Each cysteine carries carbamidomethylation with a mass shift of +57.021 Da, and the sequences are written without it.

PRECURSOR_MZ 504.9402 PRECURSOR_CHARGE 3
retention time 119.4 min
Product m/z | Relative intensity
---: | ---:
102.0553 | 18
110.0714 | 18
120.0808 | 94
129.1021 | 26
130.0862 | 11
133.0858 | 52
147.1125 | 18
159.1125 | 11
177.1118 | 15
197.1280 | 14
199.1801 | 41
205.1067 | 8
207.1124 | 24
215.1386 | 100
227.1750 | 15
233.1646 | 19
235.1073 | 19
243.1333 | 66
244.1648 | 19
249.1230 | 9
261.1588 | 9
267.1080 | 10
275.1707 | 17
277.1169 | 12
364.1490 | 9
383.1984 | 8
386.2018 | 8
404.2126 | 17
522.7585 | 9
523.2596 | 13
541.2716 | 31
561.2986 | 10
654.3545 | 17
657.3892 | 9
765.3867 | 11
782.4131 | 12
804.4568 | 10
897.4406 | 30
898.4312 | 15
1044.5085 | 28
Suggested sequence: LELLFDQLHEGAK
Assignment confidence: very strong, 99%
Modified residues: none
Chemical formula: C69H109N17O21
Precursor mass error: +0.2 ppm
Intensity explained: 73%
Organism: Homo sapiens
Observed mass: 1511.799 Da
Assigned peaks: 102.0553 -> imm E, 110.0714 -> imm H, 120.0808 -> imm F, 129.1021 -> y1-H2O, 130.0862 -> y1-NH3, 147.1125 -> y1, 199.1801 -> internal LL-CO, 215.1386 -> a2, 227.1750 -> internal LL, 233.1646 -> internal LF-CO, 243.1333 -> b2, 261.1588 -> internal LF, 267.1080 -> internal HE, 275.1707 -> y3, 383.1984 -> y7-NH3²⁺, 386.2018 -> y4-H2O, 404.2126 -> y4, 522.7585 -> y9²⁺, 523.2596 -> y5-H2O, 541.2716 -> y5, 654.3545 -> y6, 765.3867 -> y7-NH3, 782.4131 -> y7, 897.4406 -> y8, 1044.5085 -> y9

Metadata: Organism: Homo sapiens. The technique used to fragment the peptides was HCD.